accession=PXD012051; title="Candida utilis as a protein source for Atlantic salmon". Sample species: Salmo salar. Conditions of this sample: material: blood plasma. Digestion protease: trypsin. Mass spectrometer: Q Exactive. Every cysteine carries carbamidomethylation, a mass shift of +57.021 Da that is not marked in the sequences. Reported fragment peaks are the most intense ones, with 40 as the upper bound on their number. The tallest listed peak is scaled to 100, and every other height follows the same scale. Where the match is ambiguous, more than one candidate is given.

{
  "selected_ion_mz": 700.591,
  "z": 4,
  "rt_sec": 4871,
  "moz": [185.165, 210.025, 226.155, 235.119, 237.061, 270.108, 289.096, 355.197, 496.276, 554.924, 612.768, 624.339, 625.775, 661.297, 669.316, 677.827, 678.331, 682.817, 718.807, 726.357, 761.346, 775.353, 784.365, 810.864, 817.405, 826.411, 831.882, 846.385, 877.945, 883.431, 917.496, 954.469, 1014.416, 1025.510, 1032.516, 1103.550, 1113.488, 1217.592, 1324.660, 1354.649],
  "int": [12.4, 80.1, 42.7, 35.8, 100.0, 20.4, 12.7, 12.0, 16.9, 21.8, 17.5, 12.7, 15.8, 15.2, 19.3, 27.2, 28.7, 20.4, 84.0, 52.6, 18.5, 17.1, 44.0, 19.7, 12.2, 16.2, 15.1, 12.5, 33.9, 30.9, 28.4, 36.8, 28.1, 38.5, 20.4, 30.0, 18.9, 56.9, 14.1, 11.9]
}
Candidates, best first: {"PKPDGLSEHYDVHADIAAVCQTFTK": "90%"}
Modified residues: only the fixed ones
Theoretical neutral mass: 2798.3334 Da
Matched intensity: 24%
Cleavages seen: 8 of 24
Protein's organism: Salmo salar
Measured neutral mass: 2798.335 Da
What each peak is:
m/z 784.365: y6
m/z 226.155: b2
m/z 1025.510: y9
m/z 954.469: y8
m/z 883.431: y7
m/z 270.108: int. PDG
m/z 496.276: y4
m/z 661.297: b12-NH3++
m/z 1324.660: y12
m/z 624.339: y5